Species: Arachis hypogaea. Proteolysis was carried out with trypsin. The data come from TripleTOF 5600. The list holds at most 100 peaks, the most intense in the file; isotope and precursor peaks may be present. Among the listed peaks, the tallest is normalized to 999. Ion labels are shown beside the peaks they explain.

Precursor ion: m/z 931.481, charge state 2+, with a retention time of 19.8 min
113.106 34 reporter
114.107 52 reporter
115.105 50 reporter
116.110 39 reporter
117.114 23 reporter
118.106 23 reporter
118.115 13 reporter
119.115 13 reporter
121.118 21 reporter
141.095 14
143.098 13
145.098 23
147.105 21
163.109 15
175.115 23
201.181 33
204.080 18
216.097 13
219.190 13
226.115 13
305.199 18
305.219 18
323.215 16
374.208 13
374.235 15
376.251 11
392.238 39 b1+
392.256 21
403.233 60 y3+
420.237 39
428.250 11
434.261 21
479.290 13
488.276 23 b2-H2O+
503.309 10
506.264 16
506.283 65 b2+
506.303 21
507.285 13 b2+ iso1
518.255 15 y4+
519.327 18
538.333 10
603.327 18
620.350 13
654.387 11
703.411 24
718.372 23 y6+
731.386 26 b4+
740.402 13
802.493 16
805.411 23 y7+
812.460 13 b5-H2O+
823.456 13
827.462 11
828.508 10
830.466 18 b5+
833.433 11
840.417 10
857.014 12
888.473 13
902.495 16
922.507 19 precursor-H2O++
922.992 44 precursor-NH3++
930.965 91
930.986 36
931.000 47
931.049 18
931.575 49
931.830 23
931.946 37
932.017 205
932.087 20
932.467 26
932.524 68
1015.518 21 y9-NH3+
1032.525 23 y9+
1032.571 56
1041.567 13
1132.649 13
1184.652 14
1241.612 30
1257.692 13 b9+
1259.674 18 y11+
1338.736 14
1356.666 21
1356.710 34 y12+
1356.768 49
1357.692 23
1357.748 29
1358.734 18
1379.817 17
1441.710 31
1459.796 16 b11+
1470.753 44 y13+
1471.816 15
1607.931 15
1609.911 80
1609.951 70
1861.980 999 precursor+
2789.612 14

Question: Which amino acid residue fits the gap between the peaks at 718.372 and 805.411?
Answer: Spacing 87.039 -> serine (S), residue mass 87.032.

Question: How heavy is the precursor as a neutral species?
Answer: 1860.947 Da, which is the difference m/z − 1.00728 multiplied by 2.

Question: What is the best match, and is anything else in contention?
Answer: (+304.21)-SNPQVNISLSDVER [99%]

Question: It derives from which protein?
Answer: Actin-related protein 7 (Ahy_B03g067425, A0A445A6V1), residues 183 to 196.

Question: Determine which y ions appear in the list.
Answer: y3, y4, y6, y7, y9, y11, y12 and y13.

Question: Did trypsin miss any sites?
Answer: None.